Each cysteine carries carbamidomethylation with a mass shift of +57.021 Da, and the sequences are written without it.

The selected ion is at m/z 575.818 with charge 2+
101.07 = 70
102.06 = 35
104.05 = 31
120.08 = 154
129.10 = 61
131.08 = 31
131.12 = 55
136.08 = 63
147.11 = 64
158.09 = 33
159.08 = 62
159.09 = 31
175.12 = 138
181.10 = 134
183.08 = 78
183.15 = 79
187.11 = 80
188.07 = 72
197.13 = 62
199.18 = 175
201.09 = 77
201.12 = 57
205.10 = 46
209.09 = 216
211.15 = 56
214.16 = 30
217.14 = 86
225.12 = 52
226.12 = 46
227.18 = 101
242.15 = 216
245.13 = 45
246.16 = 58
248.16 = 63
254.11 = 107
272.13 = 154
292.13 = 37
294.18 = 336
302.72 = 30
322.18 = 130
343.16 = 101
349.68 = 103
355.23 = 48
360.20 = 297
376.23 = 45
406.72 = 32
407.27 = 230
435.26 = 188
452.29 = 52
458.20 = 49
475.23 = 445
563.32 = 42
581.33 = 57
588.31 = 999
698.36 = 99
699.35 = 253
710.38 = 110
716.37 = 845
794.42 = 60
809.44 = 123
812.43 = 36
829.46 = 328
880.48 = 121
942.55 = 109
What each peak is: {"175.12": "y1 +R", "246.16": "y2 +A", "360.20": "y3 +N", "475.23": "y4 +D", "588.31": "y5 +I", "716.37": "y6 +Q", "829.46": "y7 +L", "942.55": "y8 +I", "209.09": "b2 +(pyro)-QP", "322.18": "b3 +I", "435.26": "b4 +L", "563.32": "b5 +Q", "158.09": "y1-NH3", "458.20": "y4-NH3", "698.36": "y6-H2O", "699.35": "y6-NH3", "349.68": "y6-H2O^2+", "812.43": "y7-NH3", "406.72": "y7-NH3^2+", "181.10": "a2", "294.18": "a3", "407.27": "a4", "183.15": "int. PI-CO", "199.18": "int. IL-CO", "211.15": "int. PI", "214.16": "int. LQ-CO", "227.18": "int. IL", "242.15": "int. LQ", "343.16": "int. IDN", "355.23": "int. ILQ", "452.29": "int. PILQ", "101.07": "immonium Q"}
Best match: (pyro)-QPILQIDNAR (very strong, 99%)
Intensity explained: 73%; Cleavages seen: 8 of 9; Source protein: Keratin, type I cytoskeletal 16 (KRT16, P08779); Position in protein: 187-196; Precursor neutral mass: 1149.621 Da; Order taken from the database: Q1-P2

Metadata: Organism(s): Homo sapiens. Conditions of this sample: material: saliva; clinical group: healthy; fraction: 4. Fragmentation type: HCD.